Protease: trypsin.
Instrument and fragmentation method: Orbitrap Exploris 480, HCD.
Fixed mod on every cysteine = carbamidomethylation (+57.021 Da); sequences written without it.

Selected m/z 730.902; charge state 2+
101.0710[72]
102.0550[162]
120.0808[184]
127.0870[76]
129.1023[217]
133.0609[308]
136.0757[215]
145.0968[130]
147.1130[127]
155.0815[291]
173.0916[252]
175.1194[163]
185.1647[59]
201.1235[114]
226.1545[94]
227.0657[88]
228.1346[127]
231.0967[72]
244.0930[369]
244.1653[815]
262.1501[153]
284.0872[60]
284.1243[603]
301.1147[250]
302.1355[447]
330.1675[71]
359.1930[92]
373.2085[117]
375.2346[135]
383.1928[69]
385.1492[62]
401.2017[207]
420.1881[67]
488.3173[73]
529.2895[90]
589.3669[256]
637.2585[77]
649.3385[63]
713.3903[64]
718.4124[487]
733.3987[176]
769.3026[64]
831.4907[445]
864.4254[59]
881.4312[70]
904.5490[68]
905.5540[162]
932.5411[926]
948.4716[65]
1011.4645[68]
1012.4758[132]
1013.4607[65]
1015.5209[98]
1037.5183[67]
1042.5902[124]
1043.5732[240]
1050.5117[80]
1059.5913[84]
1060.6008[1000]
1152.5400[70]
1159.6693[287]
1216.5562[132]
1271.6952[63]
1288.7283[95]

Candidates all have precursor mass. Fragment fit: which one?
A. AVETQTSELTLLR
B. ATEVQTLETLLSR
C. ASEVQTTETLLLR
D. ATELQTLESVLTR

B fits best.

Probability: 0.99
Labelled peaks:
* 101.0710 = Q immonium
* 102.0550 = E immonium
* 145.0968 = a2+
* 155.0815 = b2-H2O+
* 173.0916 = b2+
* 175.1194 = y1+
* 201.1235 = internal LS
* 228.1346 = internal VQ
* 231.0967 = internal TE
* 262.1501 = y2+
* 284.1243 = b3-H2O+
* 302.1355 = b3+
* 330.1675 = internal TEV
* 373.2085 = a4+
* 375.2346 = y3+
* 383.1928 = b4-H2O+
* 401.2017 = b4+
* 488.3173 = y4+
* 589.3669 = y5+
* 718.4124 = y6+
* 831.4907 = y7+
* 932.5411 = y8+
* 1042.5902 = y9-H2O+
* 1043.5732 = y9-NH3+
* 1060.6008 = y9+
* 1159.6693 = y10+
* 1271.6952 = y11-NH3+
* 1288.7283 = y11+
Likely co-fragmented peptide: DQGFM(+15.99)MGFGIDPK/2 at m/z 729.82, with y1+ 147.1130, b2+ 244.0930, y2+ 244.1653, b3+ 301.1147, y3+ 359.1930, y8+ 864.4254, y9+ 1011.4645